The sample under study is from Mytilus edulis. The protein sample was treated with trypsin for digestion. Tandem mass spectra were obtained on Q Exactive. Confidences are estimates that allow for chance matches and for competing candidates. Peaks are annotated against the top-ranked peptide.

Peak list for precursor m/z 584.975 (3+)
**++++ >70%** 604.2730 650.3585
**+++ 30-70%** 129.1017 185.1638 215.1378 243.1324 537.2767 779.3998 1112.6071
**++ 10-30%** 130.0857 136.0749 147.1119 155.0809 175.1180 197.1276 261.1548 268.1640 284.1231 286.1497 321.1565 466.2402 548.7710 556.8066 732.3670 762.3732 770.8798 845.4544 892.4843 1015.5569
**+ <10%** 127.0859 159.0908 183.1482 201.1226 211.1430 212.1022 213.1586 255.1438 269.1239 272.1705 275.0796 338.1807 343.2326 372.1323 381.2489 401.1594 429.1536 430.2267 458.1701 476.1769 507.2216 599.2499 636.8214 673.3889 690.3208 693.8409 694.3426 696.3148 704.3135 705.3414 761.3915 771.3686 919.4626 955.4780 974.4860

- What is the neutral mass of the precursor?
  Mass (neutral) 1751.903 Da, computed as (m/z − 1.00728) × 3.

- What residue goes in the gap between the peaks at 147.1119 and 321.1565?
  They sit 174.0446 apart, and that matches cysteine (C) with propionamide (residue mass 174.0463).

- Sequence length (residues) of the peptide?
  Length: 16 residues.

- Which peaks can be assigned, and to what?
  y1 +K: 147.1119
y2 +C(pam): 321.1565
y4 +GE: 507.2216
y5 +P: 604.2730
y6 +K: 732.3670
y7 +I: 845.4544
y9 +GI: 1015.5569
y10 +P: 1112.6071
y10²⁺: 556.8066
y11²⁺ +C(cam): 636.8214
y12²⁺ +N: 693.8409
y14²⁺ +GP: 770.8798
b2 +LV: 213.1586
y1-H2O: 129.1017
y1-NH3: 130.0857
y14-NH3²⁺: 762.3732
a2: 185.1638
internal-PGI: 268.1640
internal-GPN: 269.1239
internal-PGE: 284.1231
internal-PNC(cam): 372.1323
internal-PGII: 381.2489
internal-GPNC(cam): 429.1536
internal-PGEC(pam): 458.1701
y12²⁺+i: 694.3426

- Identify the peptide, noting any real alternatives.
  LVGPNC(cam)PGIIKPGEC(pam)K [0.90]